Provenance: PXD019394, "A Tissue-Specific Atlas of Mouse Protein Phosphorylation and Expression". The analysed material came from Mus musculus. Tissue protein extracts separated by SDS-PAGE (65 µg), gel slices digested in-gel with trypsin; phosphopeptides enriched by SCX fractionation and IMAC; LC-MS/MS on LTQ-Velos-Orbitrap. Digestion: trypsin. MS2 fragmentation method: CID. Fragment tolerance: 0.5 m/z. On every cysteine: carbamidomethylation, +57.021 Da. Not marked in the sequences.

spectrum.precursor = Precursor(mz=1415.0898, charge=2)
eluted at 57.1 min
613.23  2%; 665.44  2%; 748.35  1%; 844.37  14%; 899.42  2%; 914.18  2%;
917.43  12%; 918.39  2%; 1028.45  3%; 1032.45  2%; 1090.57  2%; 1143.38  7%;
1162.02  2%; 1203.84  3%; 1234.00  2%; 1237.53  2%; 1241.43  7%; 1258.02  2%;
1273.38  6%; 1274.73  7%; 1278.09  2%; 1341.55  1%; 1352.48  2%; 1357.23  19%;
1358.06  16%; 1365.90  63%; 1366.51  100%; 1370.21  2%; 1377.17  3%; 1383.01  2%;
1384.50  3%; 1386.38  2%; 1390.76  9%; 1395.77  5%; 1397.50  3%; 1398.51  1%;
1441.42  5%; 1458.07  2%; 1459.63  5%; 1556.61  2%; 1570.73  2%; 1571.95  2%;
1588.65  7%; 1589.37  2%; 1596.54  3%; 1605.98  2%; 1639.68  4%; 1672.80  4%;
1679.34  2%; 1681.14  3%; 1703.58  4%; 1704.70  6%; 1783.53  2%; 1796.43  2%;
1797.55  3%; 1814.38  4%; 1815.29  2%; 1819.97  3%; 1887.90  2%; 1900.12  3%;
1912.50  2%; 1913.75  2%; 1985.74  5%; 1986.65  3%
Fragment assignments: 917.43 y7; 1032.45 y8; 1459.63 y12; 1588.65 y13; 1703.58 y14; 1985.74 y16; 844.37 b7; 1241.43 b10; 1797.55 b15; 899.42 y7-H2O; 1570.73 y13-H2O; 1887.90 y16-H3PO4; 1237.53 y21-H3PO4²⁺; 1028.45 b9-H3PO4; 1143.38 b10-H3PO4; 1366.51 prec-H3PO4²⁺; 918.39 y7 M+1; 1986.65 y16 M+1
Candidate: KEEENVDS[+79.9663]DDEGELQDLLSQDWR (prob. 90%)
PTMs: phosphorylation on S8
Elemental formula: C113H174N31O52P
Theoretical neutral mass: 2828.1662 Da
Error: -0.4 ppm
Backbone bonds with an ion: 6 of 22
Observed mass: 2828.165 Da
Residues the ladder does not order: K1-D7, S8-D9, G12-Q15, L17-R23